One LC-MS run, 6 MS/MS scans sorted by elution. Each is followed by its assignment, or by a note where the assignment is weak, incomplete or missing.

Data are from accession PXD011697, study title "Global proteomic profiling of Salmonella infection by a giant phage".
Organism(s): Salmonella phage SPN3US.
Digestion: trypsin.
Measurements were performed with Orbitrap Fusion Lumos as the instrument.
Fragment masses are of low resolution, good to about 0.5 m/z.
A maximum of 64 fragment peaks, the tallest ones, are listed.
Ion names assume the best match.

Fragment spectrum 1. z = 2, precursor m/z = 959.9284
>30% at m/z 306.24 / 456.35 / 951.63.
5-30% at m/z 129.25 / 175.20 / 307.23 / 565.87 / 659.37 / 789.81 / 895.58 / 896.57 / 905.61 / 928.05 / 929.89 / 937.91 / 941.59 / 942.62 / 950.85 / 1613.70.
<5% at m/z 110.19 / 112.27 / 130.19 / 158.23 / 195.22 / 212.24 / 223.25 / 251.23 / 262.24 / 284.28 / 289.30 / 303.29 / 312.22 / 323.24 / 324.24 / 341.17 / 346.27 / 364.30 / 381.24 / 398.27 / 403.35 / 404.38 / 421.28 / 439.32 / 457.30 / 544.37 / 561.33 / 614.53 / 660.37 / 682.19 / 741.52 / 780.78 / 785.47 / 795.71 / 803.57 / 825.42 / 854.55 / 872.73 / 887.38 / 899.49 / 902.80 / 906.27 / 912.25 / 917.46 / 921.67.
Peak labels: Imm-H = 110.19, y1-NH3 = 158.23, y1 = 175.20, b2-NH3 = 195.22, b2 = 212.24, y2-NH3 = 289.30, y2 = 306.24, b3-H2O = 323.24, b3-NH3 = 324.24, b3 = 341.17, b4-NH3 = 381.24, b4 = 398.27, y3 = 421.28, b5-NH3 = 544.37, b5 = 561.33, y9 2+ = 565.87, y5 = 659.37, y5 iso1 = 660.37, y13 2+ = 789.81, y14 2+ = 854.55, y7-H2O = 899.49, y7 = 917.46, parent-H2O 2+ = 950.85, b14 = 1613.70
Peptide: NPEGYIN(deam)GREEHTDMR (0.50); alternatively NPEGYINGREEHTDMR via the M+1 peak (0.40)
The extra dalton could be deamidation or an isotope peak.

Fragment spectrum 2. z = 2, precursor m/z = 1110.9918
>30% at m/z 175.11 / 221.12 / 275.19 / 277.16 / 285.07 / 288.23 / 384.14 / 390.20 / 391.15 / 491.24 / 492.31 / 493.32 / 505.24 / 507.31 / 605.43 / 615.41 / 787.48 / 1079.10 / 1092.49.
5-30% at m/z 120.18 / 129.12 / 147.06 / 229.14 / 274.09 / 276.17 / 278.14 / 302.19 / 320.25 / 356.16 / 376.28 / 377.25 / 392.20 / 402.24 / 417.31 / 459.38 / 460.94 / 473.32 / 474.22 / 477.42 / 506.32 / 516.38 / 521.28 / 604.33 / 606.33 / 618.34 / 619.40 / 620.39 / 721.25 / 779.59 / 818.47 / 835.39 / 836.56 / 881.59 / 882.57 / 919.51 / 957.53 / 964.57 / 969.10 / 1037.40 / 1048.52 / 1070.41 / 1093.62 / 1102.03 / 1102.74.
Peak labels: a1 = 120.18, y1 = 175.11, b2 = 285.07, y2 = 288.23, a3 = 356.16, b3 = 384.14, y3 = 417.31, y4 = 516.38, b4 = 521.28, y5 = 615.41, b5 = 618.34, y7 = 787.48, y16 2+ = 919.51, y9 = 957.53, y17 2+ = 969.10, parent-H2O 2+ = 1102.03
Peptide: M(ox)HVHD(-h2o)ENNEC(cam)GIGDVVEIR (0.80); alternatively M(ox)HVHDE(-h2o)NNEC(cam)GIGDVVEIR (0.05)
Positional isomers that this scan does not fully resolve.

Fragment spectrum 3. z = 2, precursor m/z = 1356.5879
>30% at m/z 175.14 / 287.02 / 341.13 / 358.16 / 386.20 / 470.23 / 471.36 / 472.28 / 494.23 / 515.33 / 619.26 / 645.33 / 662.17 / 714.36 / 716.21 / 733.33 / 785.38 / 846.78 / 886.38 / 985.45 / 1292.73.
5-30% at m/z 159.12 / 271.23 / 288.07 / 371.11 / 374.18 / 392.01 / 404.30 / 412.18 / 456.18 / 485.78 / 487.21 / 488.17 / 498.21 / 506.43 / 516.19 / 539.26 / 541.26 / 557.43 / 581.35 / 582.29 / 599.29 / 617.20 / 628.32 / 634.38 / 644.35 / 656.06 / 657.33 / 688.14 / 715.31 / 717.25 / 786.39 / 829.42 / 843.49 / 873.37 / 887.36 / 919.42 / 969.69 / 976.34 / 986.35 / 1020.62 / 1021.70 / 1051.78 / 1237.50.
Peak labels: Imm-W = 159.12, y1 = 175.14, b3 = 287.02, a4 = 358.16, b4 = 386.20, a5 = 487.21, y4 = 494.23, b5-NH3 = 498.21, b5 = 515.33, a6 = 634.38, b6-H2O = 644.35, b6-NH3 = 645.33, y5 = 657.33, b6 = 662.17, y6 = 714.36, b7-NH3 = 716.21, b7-NH3 iso1 = 717.25, b7 = 733.33, y7 = 785.38, y7 iso1 = 786.39, y15 2+ = 846.78, y8 = 886.38, y8 iso1 = 887.36, b8 = 919.42, y9 = 985.45, y9 iso1 = 986.35, y11 = 1237.50
Peptide: DGNVEFAWTPNEN(deam)HDVTAGYGFDR (0.50); alternatively DGNVEFAWTPNENHDVTAGYGFDR via the M+1 peak (0.30); alternatively DGNVEFAWTPN(deam)ENHDVTAGYGFDR (0.20)

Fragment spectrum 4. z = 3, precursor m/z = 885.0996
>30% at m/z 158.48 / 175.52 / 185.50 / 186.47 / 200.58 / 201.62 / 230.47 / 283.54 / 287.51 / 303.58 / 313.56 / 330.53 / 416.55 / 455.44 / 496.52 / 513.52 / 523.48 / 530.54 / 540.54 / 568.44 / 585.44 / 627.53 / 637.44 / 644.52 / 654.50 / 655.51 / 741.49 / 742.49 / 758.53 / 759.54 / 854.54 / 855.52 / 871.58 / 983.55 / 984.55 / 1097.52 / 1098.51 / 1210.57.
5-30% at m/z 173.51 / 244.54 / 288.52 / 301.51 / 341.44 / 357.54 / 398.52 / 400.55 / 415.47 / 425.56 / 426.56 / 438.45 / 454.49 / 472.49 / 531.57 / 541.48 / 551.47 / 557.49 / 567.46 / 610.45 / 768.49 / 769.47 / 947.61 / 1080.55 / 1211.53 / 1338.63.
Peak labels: no ion series assigned
Peptide: not identified

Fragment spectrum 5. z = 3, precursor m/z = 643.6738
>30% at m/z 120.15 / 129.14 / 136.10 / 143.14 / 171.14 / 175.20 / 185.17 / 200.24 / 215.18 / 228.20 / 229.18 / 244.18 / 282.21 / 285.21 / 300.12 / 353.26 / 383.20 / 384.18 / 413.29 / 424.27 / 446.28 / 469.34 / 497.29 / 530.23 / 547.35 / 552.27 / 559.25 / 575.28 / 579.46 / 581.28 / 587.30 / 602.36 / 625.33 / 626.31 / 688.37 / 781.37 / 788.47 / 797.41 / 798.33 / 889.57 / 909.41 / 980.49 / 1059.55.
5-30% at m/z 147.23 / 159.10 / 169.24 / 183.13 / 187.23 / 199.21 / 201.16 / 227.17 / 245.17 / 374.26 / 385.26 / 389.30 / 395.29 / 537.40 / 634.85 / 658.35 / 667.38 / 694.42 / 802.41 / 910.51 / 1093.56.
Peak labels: Imm-Y = 136.10, a2 = 143.14, b2 = 171.14, y1 = 175.20, b3 = 300.12, y3 = 389.30, b4-H2O = 395.29, b4 = 413.29, y9 2+ = 547.35, y4 = 552.27, b12 2+ = 575.28, b6 = 581.28, y5 = 667.38, b7 = 694.42, y6 = 781.37, y7 = 909.41, y7 iso1 = 910.51, y8 = 980.49, y9 = 1093.56
Peptide: (ac)-GAEIPALAALAQNDYTIR (0.85)
Formula: C85H137N23O28; Intensity explained: 32%

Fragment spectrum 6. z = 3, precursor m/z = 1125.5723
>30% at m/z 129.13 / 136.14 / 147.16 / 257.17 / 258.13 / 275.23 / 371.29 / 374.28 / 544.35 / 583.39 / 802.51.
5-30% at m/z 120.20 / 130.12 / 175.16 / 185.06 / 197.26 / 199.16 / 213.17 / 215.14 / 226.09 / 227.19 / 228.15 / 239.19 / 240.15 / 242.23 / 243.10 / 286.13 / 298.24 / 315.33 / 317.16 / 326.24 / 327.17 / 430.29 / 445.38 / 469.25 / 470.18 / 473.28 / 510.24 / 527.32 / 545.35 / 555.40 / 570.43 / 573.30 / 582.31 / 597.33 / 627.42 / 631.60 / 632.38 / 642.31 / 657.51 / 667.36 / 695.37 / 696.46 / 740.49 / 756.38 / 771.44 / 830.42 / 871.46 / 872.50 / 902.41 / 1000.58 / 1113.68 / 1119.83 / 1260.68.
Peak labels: Imm-F = 120.20, y1-H2O = 129.13, Imm-Y = 136.14, y1 = 147.16, b2 = 242.23, y2-H2O = 257.17, y2 = 275.23, b3 = 371.29, y3 = 374.28, b8 2+ = 430.29, y4 = 473.28, y5-NH3 = 527.32, y5 = 544.35, y5 iso1 = 545.35, b5-H2O = 555.40, b5 or y15 3+ = 573.30, y6 = 657.51, y14 2+ or b7 = 802.51, y8 = 871.46, y10 = 1113.68, parent-H2O 3+ = 1119.83, y11 = 1260.68
Peptide: LKETTNN(deam)GQEDYYTITELFNKDVLAVVQK (0.75); alternatively LKETTN(deam)NGQEDYYTITELFNKDVLAVVQK (0.10); alternatively LKETTNNGQ(deam)EDYYTITELFNKDVLAVVQK (0.05)
Positional isomers that this scan does not fully resolve.